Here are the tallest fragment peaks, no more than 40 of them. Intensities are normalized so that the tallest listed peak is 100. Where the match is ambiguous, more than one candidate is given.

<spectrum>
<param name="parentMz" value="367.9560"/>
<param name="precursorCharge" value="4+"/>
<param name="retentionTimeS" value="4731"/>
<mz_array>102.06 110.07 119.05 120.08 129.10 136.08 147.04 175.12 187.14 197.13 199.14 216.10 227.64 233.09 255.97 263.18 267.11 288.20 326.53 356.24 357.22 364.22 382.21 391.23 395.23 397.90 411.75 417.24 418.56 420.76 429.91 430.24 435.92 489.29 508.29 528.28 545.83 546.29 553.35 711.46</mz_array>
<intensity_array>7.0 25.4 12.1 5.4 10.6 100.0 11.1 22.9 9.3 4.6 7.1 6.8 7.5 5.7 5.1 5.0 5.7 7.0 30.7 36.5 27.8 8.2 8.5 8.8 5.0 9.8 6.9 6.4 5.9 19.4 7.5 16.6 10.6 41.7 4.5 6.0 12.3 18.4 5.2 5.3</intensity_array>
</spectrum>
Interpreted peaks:
y1 +R	175.12
y6	711.46
y6++	356.24
y7++ +E	420.76
y8++ +H	489.29
y8+++	326.53
y9++ +L	545.83
y9+++	364.22
y10+++ +T	397.90
y11+++ +N	435.92
y7-H2O++	411.75
int NT	216.10
int HE	267.11
immonium E	102.06
immonium H	110.07
immonium Y	136.08
Matches:
#1 YNTLHEPLGIRR (confidence 99%)
Mods: none
Chemical formula: C65H105N21O18
Calculated mass: 1467.7946 Da
Explained intensity: 62%
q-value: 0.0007
Source protein: Karst, isoform E (kst, A8JNJ6)
Location: 3022-3033
Species: Drosophila melanogaster
Precursor neutral mass: 1467.795 Da
Order taken from the database: P7-R11
Probably mixed in: SRIPVEELR (3+, m/z 366.88): y2 288.20, b3 357.22, y3 417.24, y4 546.29, b5 553.35

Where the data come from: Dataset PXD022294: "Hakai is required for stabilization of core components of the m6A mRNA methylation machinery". The sample was obtained from Drosophila melanogaster. Experimental condition: strain: S2R+; material: cells; genotype: control knockdown (lacZ dsRNA). Enzymatic digestion was performed using trypsin. The mass spectrometer used was Q Exactive Plus, with HCD as the fragmentation method.